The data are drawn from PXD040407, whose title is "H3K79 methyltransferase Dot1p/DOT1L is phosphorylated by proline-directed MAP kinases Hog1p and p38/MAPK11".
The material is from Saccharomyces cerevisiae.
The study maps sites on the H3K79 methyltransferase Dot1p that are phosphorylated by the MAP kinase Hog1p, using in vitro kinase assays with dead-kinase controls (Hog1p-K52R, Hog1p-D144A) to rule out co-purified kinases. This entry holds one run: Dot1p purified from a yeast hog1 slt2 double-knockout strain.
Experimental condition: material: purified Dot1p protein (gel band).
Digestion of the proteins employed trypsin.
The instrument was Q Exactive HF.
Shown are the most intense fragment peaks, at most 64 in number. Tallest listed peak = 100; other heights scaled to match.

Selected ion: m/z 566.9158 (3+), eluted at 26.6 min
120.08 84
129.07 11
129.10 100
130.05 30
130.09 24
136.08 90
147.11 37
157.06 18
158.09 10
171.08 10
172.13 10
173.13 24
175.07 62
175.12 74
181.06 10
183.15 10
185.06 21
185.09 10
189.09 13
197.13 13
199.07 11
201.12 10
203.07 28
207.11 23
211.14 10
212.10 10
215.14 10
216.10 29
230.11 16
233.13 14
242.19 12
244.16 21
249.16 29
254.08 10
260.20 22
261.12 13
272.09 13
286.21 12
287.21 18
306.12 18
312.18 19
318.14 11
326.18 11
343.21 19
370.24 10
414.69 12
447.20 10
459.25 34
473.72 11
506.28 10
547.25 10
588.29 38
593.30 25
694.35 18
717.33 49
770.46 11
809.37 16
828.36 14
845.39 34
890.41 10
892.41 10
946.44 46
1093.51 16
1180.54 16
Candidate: DSSQTSFTQEEFHR
Estimated confidence: 99%
Mods: none | Monoisotopic mass: 1697.7281 Da | Cleavages seen: 10 of 13 | Protein match: Serine/threonine-protein kinase KIN4 (KIN4, Q01919) | Residues: 480-493
Assigned peaks: imm. F = 120.08 | y1-17 = 158.09 | int(TS-18) = 171.08 | a2 = 175.07 | y1 = 175.12 | b2-18 = 185.06 | int(TS) = 189.09 | b2 = 203.07 | int(QT-18) = 212.10 | int(SQ) = 216.10 | int(QT) = 230.11 | b3-18 = 272.09 | y2 = 312.18 | y6-17^2+ = 414.69 | y3 = 459.25 | y7^2+ = 473.72 | y8^2+ = 547.25 | y4 = 588.29 | y5 = 717.33 | y6-17 = 828.36 | y6 = 845.39 | y7 = 946.44 | y8 = 1093.51 | y9 = 1180.54